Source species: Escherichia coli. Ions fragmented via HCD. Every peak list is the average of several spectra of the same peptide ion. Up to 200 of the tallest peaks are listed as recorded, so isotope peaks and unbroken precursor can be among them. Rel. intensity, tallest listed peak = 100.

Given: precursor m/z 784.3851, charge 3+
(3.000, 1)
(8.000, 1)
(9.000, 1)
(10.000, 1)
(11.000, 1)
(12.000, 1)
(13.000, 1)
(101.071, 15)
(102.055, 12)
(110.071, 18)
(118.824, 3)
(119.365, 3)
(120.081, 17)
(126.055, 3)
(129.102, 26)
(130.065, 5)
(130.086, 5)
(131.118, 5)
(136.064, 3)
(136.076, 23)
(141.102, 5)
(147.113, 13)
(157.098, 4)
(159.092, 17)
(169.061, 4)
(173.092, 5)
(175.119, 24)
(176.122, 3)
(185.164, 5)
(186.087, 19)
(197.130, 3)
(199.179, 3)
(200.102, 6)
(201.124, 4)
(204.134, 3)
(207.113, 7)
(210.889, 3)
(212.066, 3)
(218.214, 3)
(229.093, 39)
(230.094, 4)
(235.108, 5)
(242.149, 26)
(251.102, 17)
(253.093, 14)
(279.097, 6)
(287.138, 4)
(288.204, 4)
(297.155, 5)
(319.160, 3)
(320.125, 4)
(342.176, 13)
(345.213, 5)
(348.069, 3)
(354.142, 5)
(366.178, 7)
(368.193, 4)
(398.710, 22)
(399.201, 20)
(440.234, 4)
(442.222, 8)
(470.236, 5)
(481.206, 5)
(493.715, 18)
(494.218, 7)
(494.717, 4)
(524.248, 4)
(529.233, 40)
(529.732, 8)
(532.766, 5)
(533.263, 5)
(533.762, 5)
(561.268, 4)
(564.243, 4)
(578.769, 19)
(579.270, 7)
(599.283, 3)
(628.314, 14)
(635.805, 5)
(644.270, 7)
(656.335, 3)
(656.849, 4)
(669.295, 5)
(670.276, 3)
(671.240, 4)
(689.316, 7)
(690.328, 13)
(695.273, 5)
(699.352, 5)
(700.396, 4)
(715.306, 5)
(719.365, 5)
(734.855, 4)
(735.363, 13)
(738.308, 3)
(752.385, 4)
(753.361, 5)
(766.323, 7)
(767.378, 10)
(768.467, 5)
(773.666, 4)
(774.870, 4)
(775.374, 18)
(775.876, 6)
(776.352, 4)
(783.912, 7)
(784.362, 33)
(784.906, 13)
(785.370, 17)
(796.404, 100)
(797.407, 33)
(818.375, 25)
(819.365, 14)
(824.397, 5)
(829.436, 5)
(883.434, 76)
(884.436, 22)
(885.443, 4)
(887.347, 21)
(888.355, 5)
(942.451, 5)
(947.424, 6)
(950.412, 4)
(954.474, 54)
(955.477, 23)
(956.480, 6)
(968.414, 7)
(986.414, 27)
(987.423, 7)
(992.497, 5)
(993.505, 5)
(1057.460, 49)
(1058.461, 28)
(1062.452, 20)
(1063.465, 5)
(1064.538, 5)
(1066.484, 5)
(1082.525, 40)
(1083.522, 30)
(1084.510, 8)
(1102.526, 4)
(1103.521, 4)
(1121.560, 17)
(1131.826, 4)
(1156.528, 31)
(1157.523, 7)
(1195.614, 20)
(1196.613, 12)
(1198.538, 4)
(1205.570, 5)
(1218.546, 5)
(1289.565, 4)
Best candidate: APGASEMAGDVAVLQASPASTGHAR (prob. 0.98)
Modified residues: none
Formula: C97H159N31O35S
Backbone bonds with an ion: 15 of 24
Order not fixed by the main ion series: A1-A4, S5-M7, G9-D10, S20-T21, G22-A24
Ions assigned:
ion	m/z
immonium Q	101.071
immonium E	102.055
immonium H	110.071
a2	141.102
y1	175.119
y1 M+1	176.122
int(QA)	200.102
int(LQ)	242.149
int(QAS)	287.138
b4	297.155
b5-H2O	366.178
y8 2+	398.710
y4	440.234
y9 2+	442.222
y11-H2O 2+	532.766
y11-H2O 2+ M+1	533.263
y11-H2O 2+ M+2	533.762
y6	628.314
b7	644.270
y7	699.352
b8	715.306
y8	796.404
y8 M+1	797.407
y9	883.434
y9 M+1	884.436
y9 M+2	885.443
b10	887.347
b10 M+1	888.355
y10	954.474
y10 M+1	955.477
y10 M+2	956.480
b11-H2O	968.414
b11	986.414
b11 M+1	987.423
b12	1057.460
b12 M+1	1058.461
y11	1082.525
y11 M+1	1083.522
y11 M+2	1084.510
b13	1156.528
b13 M+1	1157.523
y12	1195.614
y12 M+1	1196.613